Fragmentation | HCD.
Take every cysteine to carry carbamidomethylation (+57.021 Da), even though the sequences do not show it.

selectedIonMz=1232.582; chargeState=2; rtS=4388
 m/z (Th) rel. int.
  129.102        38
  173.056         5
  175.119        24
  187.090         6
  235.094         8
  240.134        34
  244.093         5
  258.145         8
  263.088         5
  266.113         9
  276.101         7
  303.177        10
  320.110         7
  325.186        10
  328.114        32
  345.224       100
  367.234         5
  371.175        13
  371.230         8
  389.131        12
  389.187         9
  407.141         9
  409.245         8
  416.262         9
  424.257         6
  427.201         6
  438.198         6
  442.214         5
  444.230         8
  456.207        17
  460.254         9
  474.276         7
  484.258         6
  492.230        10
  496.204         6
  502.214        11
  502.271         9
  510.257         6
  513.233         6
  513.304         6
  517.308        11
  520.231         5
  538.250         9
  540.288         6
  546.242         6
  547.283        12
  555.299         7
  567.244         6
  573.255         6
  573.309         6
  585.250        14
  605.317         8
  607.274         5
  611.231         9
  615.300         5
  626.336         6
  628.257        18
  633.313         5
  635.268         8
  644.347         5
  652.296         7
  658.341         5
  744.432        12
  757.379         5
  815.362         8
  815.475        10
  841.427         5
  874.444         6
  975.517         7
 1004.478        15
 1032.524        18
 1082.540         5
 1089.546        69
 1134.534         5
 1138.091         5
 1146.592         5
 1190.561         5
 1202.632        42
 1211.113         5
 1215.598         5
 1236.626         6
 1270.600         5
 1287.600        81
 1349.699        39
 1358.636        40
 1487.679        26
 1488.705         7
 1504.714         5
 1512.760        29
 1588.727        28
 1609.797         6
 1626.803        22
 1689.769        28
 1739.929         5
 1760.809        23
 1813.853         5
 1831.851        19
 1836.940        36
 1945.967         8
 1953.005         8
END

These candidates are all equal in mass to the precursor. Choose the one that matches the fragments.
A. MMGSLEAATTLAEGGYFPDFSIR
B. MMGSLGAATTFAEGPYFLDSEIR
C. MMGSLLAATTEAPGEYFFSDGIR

Final answer: C, MMGSLLAATTEAPGEYFFSDGIR. How many b and y ions match? 7 for A, 5 for B and 18 for C.

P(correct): 99%
Assigned peaks: 175.119 y1, 235.094 a2, 240.134 int(GSL-H2O), 258.145 int(GSL), 263.088 b2, 276.101 int(MGS), 320.110 b3, 345.224 y3, 371.230 int(GSLL), 389.131 b4-H2O, 389.187 int(MGSL), 407.141 b4, 460.254 y4, 492.230 a5, 502.214 b5-H2O, 520.231 b5, 547.283 y5, 605.317 a6, 615.300 b6-H2O, 633.313 b6, 757.379 b8-H2O, 841.427 y7, 1004.478 y8, 1287.600 y11, 1358.636 y12, 1487.679 y13, 1588.727 y14, 1689.769 y15, 1760.809 y16, 1813.853 y17-H2O, 1831.851 y17